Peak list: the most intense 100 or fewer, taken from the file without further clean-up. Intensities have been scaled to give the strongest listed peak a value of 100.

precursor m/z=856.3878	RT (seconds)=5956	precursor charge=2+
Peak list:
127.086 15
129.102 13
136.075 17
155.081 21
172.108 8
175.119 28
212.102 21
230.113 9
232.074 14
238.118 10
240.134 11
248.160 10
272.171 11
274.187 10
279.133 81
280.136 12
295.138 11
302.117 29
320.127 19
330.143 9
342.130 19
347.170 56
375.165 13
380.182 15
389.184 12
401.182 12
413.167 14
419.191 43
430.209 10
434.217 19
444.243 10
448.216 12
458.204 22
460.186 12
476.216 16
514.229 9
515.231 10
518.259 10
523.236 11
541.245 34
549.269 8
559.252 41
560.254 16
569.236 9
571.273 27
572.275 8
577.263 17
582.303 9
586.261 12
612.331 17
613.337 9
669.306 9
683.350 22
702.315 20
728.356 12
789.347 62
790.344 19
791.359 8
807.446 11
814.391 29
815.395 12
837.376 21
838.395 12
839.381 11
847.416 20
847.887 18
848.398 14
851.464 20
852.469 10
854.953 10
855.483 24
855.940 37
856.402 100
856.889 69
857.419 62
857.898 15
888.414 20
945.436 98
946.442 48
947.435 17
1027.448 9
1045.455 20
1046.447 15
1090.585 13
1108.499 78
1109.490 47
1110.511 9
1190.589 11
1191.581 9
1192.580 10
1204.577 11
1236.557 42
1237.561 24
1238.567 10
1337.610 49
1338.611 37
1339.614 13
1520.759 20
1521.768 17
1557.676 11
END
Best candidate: GPGYTQYGVSMHC(+57.02)VR, confident
Molecular formula: C73H110N22O22S2
Calculated mass: 1710.7606 Da
Precursor mass error: +0.2 ppm
Cleavages seen: 13 of 14
Protein: DNA-directed RNA polymerase I subunit RPA2 (POLR1B, Q9H9Y6)
Location: 202-216
Observed mass: 1710.761 Da
Order not shown by the fragments: G1-P2
Matched peaks:
175.119	y1+
274.187	y2+
434.217	y3+
571.273	y4+
702.315	y5+
789.347	y6+
888.414	y7+
945.436	y8+
1108.499	y9+
1236.557	y10+
1337.610	y11+
669.306	y11++
1557.676	y13+
155.081	b2+
212.102	b3+
375.165	b4+
476.216	b5+
458.204	b5-H2O+
586.261	b6-H2O+
127.086	a2+
347.170	a4+
448.216	a5+
419.191	internal-PGYT
136.075	imm(Y)
572.275	y4+ isotope
790.344	y6+ isotope
946.442	y8+ isotope
1237.561	y10+ isotope
1238.567	y10+ 2nd isotope
1338.611	y11+ isotope
1339.614	y11+ 2nd isotope

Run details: Sample: Homo sapiens. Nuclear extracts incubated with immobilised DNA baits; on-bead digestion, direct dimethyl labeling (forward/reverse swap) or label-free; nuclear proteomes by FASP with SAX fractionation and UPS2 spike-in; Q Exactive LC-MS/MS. The sample: strain: K562; treatment: none (nuclear proteome); extract: nuclear extract, FASP digest; method: label-free, SAX fractionation; fraction: SAX pH 11. Proteins were proteolysed with trypsin. Which fragmentation method? HCD.